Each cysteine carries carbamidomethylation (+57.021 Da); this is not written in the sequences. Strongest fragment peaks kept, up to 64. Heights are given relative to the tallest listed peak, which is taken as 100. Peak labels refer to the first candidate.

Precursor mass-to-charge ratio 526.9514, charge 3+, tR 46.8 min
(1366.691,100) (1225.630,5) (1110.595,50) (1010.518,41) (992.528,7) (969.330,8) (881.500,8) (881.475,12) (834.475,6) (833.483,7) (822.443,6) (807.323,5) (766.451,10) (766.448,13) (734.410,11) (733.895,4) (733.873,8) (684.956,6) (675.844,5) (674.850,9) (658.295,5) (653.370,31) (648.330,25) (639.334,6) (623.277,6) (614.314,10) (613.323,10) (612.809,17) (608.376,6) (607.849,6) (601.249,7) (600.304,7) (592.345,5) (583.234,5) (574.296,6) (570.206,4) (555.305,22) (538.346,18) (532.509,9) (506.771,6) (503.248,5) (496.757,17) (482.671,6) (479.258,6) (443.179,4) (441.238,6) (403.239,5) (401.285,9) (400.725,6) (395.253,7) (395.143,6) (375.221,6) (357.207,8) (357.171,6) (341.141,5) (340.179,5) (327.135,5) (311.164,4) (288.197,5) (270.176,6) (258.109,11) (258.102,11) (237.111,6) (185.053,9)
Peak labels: 288.197 = y2, 401.285 = y3, 538.346 = y4, 653.370 = y5, 766.451 = y6, 881.475 = y7, 441.238 = y7 2+, 1010.518 = y8, 555.305 = y9 2+, 612.809 = y10 2+, 648.330 = y11 2+, 1366.691 = y12, 375.221 = y6-NH3 2+, 496.757 = y8-H2O 2+, 639.334 = y11-H2O 2+, 674.850 = y12-H2O 2+, 258.109 = AAD internal, 479.258 = LDHL internal
Match: IVAADVEDLDHLLR
Match confidence: 99%
Mods: none; Molecular formula: C69H115N19O23; Precursor error: -5.7 ppm; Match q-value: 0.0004; Protein: AsnC-family transcriptional regulator (CCNA_02981, A0A0H3CB46); Residues: 108-121; Observed mass: 1577.832 Da

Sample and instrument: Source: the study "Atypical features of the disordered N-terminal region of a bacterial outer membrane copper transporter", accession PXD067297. Species of origin: Caulobacter vibrioides NA1000. Caulobacter vibrioides strains with mutated or truncated PcoB (outer membrane copper transporter) and PcoA were compared by proteomics of periplasmic/outer membrane fractions. The study asks how the PcoB N-terminal domain affects PcoA and PcoB abundance and stability. Recorded for this sample: strain: NA1000; medium: PYE. The peptides result from digestion with trypsin. Spectra were acquired on timsTOF Pro.